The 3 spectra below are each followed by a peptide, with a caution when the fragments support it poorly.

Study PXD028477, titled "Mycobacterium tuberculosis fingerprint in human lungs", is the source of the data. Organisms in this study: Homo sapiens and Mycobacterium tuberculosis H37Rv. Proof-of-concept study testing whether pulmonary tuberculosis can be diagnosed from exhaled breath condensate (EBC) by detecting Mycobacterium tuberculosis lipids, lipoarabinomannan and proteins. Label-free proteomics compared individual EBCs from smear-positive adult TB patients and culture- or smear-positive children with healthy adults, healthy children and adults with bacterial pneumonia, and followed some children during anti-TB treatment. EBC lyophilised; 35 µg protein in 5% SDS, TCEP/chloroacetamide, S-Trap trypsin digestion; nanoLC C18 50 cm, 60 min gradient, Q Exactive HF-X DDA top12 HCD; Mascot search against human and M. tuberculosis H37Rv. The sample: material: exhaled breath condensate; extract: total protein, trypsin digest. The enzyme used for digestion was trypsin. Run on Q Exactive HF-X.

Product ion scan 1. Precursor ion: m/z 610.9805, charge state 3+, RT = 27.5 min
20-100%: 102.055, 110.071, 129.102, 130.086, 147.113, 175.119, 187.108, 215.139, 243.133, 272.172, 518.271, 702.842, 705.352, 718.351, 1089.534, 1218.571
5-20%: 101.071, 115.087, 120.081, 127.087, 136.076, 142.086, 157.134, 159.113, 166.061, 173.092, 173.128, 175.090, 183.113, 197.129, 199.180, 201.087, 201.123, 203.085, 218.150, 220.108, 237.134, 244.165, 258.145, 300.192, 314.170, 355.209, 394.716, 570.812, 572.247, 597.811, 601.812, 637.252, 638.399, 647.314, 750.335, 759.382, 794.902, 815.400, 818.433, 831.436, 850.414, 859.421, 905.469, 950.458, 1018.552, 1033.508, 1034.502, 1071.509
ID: LEALK(+58.01)EGGGSLAEYHAK [0.75]
Peak identities:
mz,ion
129.102,y1-H2O
215.139,a2
110.071,H immonium
147.113,y1
243.133,b2
718.351,y6
130.086,y1-NH3
1089.534,y11
1218.571,y12
518.271,y4
702.842,y13 2+
102.055,E immonium
647.314,y5
314.170,b3
136.076,Y immonium
794.902,y15 2+
355.209,y3
201.123,y2-NH3
218.150,y2
201.087,internal EA
831.436,y7
173.092,internal EA-CO
258.145,internal GSL
859.421,y16 2+
300.192,internal LK(+58.01)
759.382,y14 2+
850.414,y16-H2O 2+

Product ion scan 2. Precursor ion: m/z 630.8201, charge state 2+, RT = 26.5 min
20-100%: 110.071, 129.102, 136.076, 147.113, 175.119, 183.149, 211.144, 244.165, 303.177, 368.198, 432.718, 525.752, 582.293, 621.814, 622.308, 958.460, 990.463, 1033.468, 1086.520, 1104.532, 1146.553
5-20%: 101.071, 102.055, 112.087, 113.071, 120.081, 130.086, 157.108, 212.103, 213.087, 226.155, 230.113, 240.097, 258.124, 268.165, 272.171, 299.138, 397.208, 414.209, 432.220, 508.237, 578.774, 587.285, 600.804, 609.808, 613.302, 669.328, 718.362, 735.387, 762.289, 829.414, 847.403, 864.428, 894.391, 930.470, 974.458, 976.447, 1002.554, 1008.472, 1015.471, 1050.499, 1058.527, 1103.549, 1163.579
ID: PLGEEFREGAR [0.99]
Peak identities:
mz,ion
622.308,prec-NH3 2+
183.149,a2
621.814,prec-H2O 2+
1033.468,y9-NH3
175.119,y1
303.177,y3
1146.553,y10-NH3
1086.520,b10
432.718,y7 2+
211.144,b2
525.752,y9 2+
368.198,y6 2+
582.293,y10 2+
958.460,b8
1058.527,a10
718.362,y6-NH3
397.208,b4
847.403,y7-NH3
120.081,F immonium
735.387,y6
1050.499,y9
112.087,R-NH3 immonium
432.220,y4
930.470,a8
829.414,b7
268.165,b3
976.447,y8-NH3
157.108,y1-H2O
102.055,E immonium
864.428,y7
1163.579,y10
414.209,y4-H2O

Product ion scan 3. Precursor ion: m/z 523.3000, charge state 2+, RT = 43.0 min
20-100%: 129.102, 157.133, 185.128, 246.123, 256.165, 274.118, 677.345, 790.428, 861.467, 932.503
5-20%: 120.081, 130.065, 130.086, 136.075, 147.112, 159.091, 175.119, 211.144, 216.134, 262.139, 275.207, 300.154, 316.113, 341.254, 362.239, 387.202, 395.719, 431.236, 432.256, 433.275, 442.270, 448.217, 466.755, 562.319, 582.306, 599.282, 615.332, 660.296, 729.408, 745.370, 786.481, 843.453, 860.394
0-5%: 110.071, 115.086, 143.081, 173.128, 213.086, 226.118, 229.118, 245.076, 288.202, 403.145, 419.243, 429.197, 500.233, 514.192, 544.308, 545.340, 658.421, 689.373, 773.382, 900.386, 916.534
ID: LAAIDEASKK [0.99]
Peak identities:
mz,ion
157.133,a2
185.128,b2
861.467,y8
677.345,y6
790.428,y7
129.102,y1-H2O
932.503,y9
256.165,b3
147.112,y1
431.236,y8 2+
387.202,y7-NH3 2+
562.319,y5
466.755,y9 2+
130.086,y1-NH3
362.239,y3
433.275,y4
216.134,internal SK
395.719,y7 2+
275.207,y2
316.113,internal DEA
300.154,internal AID
843.453,y8-H2O
429.197,internal AIDE
245.076,internal DE
229.118,internal ID
115.086,internal AA-CO
544.308,y5-H2O
403.145,internal DEAS
143.081,internal AA